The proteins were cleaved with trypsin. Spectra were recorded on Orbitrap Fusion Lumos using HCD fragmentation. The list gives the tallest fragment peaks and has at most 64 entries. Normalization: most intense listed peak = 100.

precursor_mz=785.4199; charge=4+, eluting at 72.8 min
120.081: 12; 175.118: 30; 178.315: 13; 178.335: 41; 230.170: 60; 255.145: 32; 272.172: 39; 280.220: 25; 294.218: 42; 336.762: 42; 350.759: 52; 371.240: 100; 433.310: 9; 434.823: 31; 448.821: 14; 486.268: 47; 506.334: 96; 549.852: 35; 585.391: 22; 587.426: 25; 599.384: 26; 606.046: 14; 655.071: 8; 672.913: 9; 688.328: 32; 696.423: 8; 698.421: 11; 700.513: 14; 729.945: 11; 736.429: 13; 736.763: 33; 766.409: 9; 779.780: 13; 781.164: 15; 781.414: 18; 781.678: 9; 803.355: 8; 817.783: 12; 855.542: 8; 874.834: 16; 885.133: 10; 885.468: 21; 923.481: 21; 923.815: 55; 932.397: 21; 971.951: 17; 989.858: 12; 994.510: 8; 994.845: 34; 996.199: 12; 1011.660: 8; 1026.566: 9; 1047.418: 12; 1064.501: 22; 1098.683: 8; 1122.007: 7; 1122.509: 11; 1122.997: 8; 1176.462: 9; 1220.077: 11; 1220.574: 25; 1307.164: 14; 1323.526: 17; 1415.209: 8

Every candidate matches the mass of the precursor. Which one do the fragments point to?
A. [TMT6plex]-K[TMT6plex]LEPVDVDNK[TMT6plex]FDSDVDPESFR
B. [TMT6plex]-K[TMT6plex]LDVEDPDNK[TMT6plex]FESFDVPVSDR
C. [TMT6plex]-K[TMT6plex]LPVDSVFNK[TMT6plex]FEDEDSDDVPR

Selected: C, [TMT6plex]-K[TMT6plex]LPVDSVFNK[TMT6plex]FEDEDSDDVPR.

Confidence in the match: confident, 99%
Peak annotations: 371.240 is y3 | 506.334 is b5^2 | 230.170 is tag ion | 923.815 is b18^3 13C | 350.759 is b2^2 | 486.268 is y4 | 294.218 is b1^2 | 272.172 is y2 | 549.852 is b6^2 | 736.763 is b13^3 13C | 688.328 is y6 | 255.145 is y2-NH3 | 175.118 is y1 | 599.384 is b7^2 | 587.426 is b1 | 1220.574 is y19^2 13C | 1064.501 is y16^2 | 932.397 is y8 | 885.468 is b17^3 13C | 923.481 is b18^3 | 781.414 is p-NH3^4 13C | 1323.526 is y11 | 781.164 is p-NH3^4 | 700.513 is b2 | 606.046 is b10^3 | 448.821 is b4^2 | 736.429 is b13^3 | 120.081 is imm. F | 817.783 is b15^3 | 1047.418 is y9 | 1122.509 is y17^2 13C | 1220.077 is y19^2 | 729.945 is b9^2 | 885.133 is b17^3 | 672.913 is b8^2 | 1176.462 is y10 | 803.355 is y7 | 655.071 is b11^3 | 1098.683 is b6 | 1011.660 is b5 | 1122.007 is y17^2